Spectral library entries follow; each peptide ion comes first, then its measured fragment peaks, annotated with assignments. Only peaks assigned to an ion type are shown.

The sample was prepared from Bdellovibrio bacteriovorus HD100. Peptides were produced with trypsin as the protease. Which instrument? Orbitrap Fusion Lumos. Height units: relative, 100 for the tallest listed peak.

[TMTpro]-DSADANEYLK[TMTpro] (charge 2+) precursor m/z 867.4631
305.214;18.4[intact tag] 420.241;66.2[b1+] 451.320;88.5[y1+] 507.272;17.8[b2+]
550.315;9.8[a3+] 564.404;51.0[y2+] 578.309;21.0[b3+] 693.337;100.0[b4+]
727.468;50.8[y3+] 764.374;34.7[b5+] 856.508;21.2[y4+] 858.457;22.3[parent-H2O++]
878.417;34.6[b6+] 970.552;21.3[y5+] 979.466;12.3[a7+] 1007.458;71.7[b7+]
1041.590;60.6[y6+] 1142.526;14.8[a8+] 1156.623;17.8[y7+] 1170.523;66.9[b8+]
1227.652;6.7[y8+] 1255.617;8.8[a9+] 1283.605;49.3[b9+] 1314.686;31.6[y9+]
Confidence: high, 99%

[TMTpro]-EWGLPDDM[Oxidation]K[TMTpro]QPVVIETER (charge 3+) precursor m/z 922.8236
175.119;50.6[y1+] 405.210;24.0[y3+] 434.256;94.3[b1+] 647.332;40.2[y5+]
677.358;54.7[b3+] 790.441;92.5[b4+] 793.465;38.6[y11-CH4SO++] 825.464;25.5[y11++]
882.973;26.6[y12++] 901.487;100.0[parent-CH4SO+++] 942.527;97.9[y8+]
Confidence: high, 99%